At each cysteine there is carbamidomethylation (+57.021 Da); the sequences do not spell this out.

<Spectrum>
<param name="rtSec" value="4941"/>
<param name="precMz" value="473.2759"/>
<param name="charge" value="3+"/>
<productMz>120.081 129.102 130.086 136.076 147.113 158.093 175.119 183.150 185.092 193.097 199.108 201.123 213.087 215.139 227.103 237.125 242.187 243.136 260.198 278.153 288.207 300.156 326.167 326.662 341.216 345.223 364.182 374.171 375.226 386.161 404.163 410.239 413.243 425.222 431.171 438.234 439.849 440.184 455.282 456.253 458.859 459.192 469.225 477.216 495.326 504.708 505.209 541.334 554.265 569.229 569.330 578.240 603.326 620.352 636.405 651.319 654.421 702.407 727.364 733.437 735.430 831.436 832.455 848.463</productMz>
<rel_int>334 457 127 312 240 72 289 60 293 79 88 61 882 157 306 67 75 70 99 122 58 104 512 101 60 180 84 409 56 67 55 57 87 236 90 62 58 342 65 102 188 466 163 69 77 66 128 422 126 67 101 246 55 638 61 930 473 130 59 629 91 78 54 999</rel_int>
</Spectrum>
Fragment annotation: y1 147.113 | y2 278.153 | y3 425.222 | y4 554.265 | y5 651.319 | y5++ 326.167 | b2 242.187 | b5 541.334 | b6 654.421 | y1-H2O 129.102 | y1-NH3 130.086 | b6-H2O 636.405 | internal-ALD 300.156 | internal-PEF 374.171 | internal-ALDI 413.243 | internal-PEFM 505.209 | imm. F 120.081
Likeliest peptide: LKALDILPEFMK
Posterior probability: 0.99
Modifications: none
Elemental formula: C67H112N14O17S
Calculated monoisotopic mass: 1416.8051 Da
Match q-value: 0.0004
Neutral mass: 1416.806 Da
Order taken from the database: L1-K2, A3-D5

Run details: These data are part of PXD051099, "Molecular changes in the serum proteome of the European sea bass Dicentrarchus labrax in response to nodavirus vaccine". Biological source: Dicentrarchus labrax. Sample details: material: blood serum. Proteins were subjected to digestion with trypsin. Spectrometer: Orbitrap Exploris 480.